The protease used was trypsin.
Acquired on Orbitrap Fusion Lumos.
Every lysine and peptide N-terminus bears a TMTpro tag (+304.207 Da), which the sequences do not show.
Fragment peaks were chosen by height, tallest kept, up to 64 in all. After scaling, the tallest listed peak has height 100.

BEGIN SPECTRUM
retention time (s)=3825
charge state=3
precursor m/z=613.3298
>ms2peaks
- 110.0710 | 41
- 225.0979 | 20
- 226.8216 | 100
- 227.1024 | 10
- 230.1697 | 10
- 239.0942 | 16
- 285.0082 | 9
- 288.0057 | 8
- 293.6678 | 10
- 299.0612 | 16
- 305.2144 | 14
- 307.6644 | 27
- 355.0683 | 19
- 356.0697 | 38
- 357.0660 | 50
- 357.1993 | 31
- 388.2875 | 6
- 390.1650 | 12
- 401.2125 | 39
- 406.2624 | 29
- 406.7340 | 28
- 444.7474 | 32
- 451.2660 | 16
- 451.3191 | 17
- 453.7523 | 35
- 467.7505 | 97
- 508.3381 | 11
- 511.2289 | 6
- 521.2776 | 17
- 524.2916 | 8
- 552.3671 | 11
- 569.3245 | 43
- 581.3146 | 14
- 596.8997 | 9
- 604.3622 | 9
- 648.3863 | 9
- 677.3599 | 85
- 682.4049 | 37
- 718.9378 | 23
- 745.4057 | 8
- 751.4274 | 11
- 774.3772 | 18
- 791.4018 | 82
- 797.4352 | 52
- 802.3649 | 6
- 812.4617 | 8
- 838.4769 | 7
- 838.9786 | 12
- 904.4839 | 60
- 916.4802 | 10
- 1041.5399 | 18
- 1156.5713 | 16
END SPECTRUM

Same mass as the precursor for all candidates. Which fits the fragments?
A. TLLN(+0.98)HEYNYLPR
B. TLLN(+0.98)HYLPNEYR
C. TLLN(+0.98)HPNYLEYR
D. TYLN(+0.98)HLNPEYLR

D, sequence TYLN(+0.98)HLNPEYLR. Count of matched b and y ions: 1 for A, 3 for B, 1 for C and 14 for D.

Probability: 0.99
Matched peaks:
m/z 110.0710: H immonium
m/z 227.1024: int PE
m/z 305.2144: tag ion
m/z 390.1650: int PEY
m/z 406.2624: b1
m/z 451.2660: y3
m/z 467.7505: b5^2+
m/z 521.2776: y8^2+
m/z 524.2916: b6^2+
m/z 569.3245: b2
m/z 581.3146: b7^2+
m/z 677.3599: y5
m/z 682.4049: b3
m/z 774.3772: y6-NH3
m/z 791.4018: y6
m/z 797.4352: b4
m/z 904.4839: y7
m/z 916.4802: b5-H2O
m/z 1041.5399: y8
m/z 1156.5713: y9